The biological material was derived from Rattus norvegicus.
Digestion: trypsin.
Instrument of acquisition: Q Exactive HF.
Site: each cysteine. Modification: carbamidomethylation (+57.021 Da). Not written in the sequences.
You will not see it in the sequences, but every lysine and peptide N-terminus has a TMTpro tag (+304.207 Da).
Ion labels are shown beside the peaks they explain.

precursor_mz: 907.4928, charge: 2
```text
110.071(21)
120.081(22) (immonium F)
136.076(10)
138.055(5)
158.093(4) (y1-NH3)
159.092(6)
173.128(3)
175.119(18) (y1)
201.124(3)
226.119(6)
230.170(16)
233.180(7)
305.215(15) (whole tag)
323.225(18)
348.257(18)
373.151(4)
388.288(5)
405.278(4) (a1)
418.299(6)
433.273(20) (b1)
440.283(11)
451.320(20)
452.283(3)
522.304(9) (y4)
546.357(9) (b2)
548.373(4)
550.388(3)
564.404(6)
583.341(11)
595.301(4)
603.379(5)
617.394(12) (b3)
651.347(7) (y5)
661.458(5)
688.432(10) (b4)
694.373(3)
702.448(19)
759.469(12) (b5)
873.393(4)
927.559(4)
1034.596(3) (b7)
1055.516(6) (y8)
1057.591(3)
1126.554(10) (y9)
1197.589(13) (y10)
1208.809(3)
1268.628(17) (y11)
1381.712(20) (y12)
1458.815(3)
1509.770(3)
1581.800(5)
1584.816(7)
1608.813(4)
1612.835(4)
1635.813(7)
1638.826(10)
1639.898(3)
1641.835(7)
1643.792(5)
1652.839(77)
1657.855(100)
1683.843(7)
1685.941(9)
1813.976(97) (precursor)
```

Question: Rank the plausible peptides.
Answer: QLAAAFQEEFTVR
How sure: high
Alternatives: none found

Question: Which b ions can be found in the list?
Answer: b1, b2, b3, b4, b5 and b7.

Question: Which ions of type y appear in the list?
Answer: y1, y4, y5, y8, y9, y10, y11 and y12.